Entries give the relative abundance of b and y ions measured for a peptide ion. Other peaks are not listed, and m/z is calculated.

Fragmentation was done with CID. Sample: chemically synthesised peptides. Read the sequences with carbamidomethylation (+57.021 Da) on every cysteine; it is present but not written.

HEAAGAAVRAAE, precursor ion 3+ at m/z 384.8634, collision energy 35
148.060 <150> y1; 219.098 <40> y2; 223.622 <20> y4²⁺; 269.124 <629> b6²⁺; 273.156 <150> y5²⁺; 290.135 <50> y3; 304.643 <739> b7²⁺; 308.674 <380> y6²⁺
338.146 <30> b3; 344.193 <60> y7²⁺; 354.177 <420> b8²⁺; 372.704 <210> y8²⁺; 409.183 <40> b4; 432.228 <160> b9²⁺; 443.741 <30> y10²⁺; 446.236 <370> y4
466.204 <100> b5; 467.746 <280> b10²⁺; 503.265 <999> b11²⁺; 508.262 <30> y11²⁺; 537.242 <539> b6; 545.304 <280> y5; 608.279 <170> b7; 616.341 <200> y6
707.347 <10> b8

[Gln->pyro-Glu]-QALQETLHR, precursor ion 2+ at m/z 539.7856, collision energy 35
175.119 <180> y1; 296.160 <180> b3; 312.178 <460> y2; 392.209 <120> y6²⁺; 424.219 <160> b4; 425.262 <430> y3; 448.751 <270> y7²⁺; 484.270 <10> y8²⁺
526.310 <729> y4; 553.262 <150> b5; 654.309 <140> b6; 655.352 <999> y5; 767.393 <40> b7; 783.411 <190> y6; 904.452 <260> b8

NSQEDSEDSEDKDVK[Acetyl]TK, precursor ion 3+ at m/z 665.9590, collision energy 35
202.082 <40> b2; 248.160 <10> y2; 330.141 <50> b3; 380.732 <60> y6²⁺; 418.266 <20> y3; 438.245 <30> y7²⁺; 459.183 <50> b4; 502.767 <20> y8²⁺
517.334 <30> y4; 546.283 <120> y9²⁺; 574.210 <20> b5; 603.796 <60> y10²⁺; 632.361 <50> y5; 711.833 <240> y12²⁺; 740.271 <10> b13²⁺; 760.456 <30> y6
769.347 <490> y13²⁺; 833.868 <999> y14²⁺; 875.483 <10> y7; 897.897 <589> y15²⁺; 905.312 <20> b8; 925.382 <20> b16²⁺; 941.413 <50> y16²⁺

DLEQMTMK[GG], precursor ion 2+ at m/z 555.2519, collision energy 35
229.118 <290> b2; 261.156 <929> y1; 312.646 <30> y4²⁺; 358.161 <240> b3; 376.675 <20> y5²⁺; 392.196 <999> y2; 441.196 <170> y6²⁺; 486.219 <410> b4
493.244 <599> y3; 497.738 <250> y7²⁺; 617.260 <320> b5; 624.284 <350> y4; 718.308 <559> b6; 752.343 <410> y5; 849.348 <410> b7; 881.386 <589> y6

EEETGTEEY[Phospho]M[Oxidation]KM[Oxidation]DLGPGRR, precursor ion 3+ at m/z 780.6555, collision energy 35
259.092 <20> b2; 271.662 <150> y5²⁺; 328.204 <999> y6²⁺; 331.220 <20> y2; 385.717 <70> y7²⁺; 388.242 <30> y3; 459.235 <90> y8²⁺; 489.183 <20> b4
523.282 <150> y9²⁺; 542.316 <40> y5; 546.204 <10> b5; 596.800 <20> y10²⁺; 647.252 <60> b6; 655.400 <130> y6; 712.252 <50> b11²⁺; 718.315 <320> y11²⁺
770.427 <30> y7; 847.357 <190> y13²⁺; 897.881 <280> y14²⁺; 926.392 <979> y15²⁺; 928.336 <80> b15²⁺; 976.916 <450> y16²⁺; 1005.373 <10> b17²⁺; 1041.437 <300> y17²⁺
1083.424 <40> b18²⁺; 1685.559 <40> b13